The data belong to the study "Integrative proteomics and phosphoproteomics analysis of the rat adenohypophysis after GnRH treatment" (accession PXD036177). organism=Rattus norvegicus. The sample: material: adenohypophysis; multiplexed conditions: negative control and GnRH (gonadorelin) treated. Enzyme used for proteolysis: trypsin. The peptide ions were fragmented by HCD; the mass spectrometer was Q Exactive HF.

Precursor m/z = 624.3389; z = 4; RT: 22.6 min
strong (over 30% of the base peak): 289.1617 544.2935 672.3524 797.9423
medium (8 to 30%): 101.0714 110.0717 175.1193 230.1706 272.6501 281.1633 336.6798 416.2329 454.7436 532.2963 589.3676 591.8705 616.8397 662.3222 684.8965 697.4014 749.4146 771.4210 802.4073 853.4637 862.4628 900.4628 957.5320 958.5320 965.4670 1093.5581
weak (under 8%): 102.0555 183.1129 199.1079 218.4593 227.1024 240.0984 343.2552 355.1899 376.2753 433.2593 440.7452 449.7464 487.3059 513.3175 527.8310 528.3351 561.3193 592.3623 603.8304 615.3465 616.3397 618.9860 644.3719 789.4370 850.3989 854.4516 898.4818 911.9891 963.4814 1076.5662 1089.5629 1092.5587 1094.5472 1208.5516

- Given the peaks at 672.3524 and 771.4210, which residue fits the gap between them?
  The residue mass of valine (V) is 99.0684, which matches the gap of 99.0686.

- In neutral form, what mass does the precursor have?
  A neutral mass of 2493.326 Da follows from (m/z − 1.00728) × 4.

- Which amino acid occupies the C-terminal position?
  Residue: arginine (R).

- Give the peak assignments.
  175.1193  y1
513.3175  y5
697.4014  y7
527.8310  y8++
684.8965  y11++
749.4146  y12++
797.9423  y13++
532.2963  y13+++
862.4628  y14++
911.9891  y15++
416.2329  b2
544.2935  b3
672.3524  b4
771.4210  b5
900.4628  b6
789.4370  y13-NH3++
853.4637  y14-H2O++
199.1079  internal EP-CO
227.1024  internal EP
487.3059  internal EK[TMT6plex]
898.4818  internal PEGQEK[TMT6plex]
101.0714  immonium Q
102.0555  immonium E
230.1706  intact tag
528.3351  y8++ M+1

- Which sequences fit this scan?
    [TMT6plex]-DAQQVEPEGQEK[TMT6plex]PSPAAVR | 99%

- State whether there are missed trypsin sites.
  It has none.

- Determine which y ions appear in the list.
  y1, y5, y7, y8, y11, y12, y13, y14 and y15.

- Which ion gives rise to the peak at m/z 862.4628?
  The m/z 862.4628 peak is y14++, meaning the last 14 residues (EPEGQEKPSPAAVR), charge 2+.

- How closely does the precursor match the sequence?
  Theory gives m/z 624.3380; the error is then +1.4 ppm.